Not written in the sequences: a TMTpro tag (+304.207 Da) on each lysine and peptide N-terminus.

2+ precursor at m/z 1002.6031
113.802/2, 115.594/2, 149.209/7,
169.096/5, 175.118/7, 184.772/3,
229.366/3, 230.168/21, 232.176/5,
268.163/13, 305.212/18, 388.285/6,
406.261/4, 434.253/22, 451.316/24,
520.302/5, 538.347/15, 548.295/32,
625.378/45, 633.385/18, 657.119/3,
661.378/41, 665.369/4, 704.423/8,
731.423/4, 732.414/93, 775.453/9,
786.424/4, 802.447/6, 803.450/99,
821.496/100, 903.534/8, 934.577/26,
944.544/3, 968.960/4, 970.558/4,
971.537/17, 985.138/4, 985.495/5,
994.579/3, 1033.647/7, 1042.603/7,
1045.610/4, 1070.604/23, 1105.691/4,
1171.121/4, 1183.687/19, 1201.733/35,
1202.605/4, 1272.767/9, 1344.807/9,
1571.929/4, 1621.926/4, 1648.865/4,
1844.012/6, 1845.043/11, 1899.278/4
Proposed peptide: ENLAAPAVLPVSSK, 0.99
Modifications: only the fixed ones
Precursor error: +0.2 ppm
Share of listed intensity explained: 80%
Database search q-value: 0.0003
From protein: Nascent polypeptide-associated complex subunit alpha, muscle-specific form (Naca, P70670)
Location: 1633-1646
Organism: Mus musculus
Precursor neutral mass: 2003.192 Da
Residues whose order the peaks leave open: P6-A7, P10-V11
Ion assignments: {"y1": 451.32, "y2": 538.35, "y3": 625.38, "y5": 821.50, "y6": 934.58, "y7": 1033.65, "y9": 1201.73, "y10": 1272.77, "b1": 434.25, "b2": 548.30, "b3": 661.38, "b4": 732.41, "b5": 803.45, "b7": 971.54, "b8": 1070.60, "b9": 1183.69, "b5-NH3": 786.42, "a1": 406.26, "a2": 520.30, "a3": 633.39, "a4": 704.42, "a5": 775.45, "AP internal": 169.10, "PAV internal": 268.16, "intact tag": 305.21}

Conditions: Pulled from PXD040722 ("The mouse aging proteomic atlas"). Source species: Mus musculus. Sample details: strain: C57BL/6J; genotype: wild type; mixed in run: ages 6, 15, 24 and 30 months. Cleaved with trypsin. The experiment used Orbitrap Fusion Lumos as its mass spectrometer.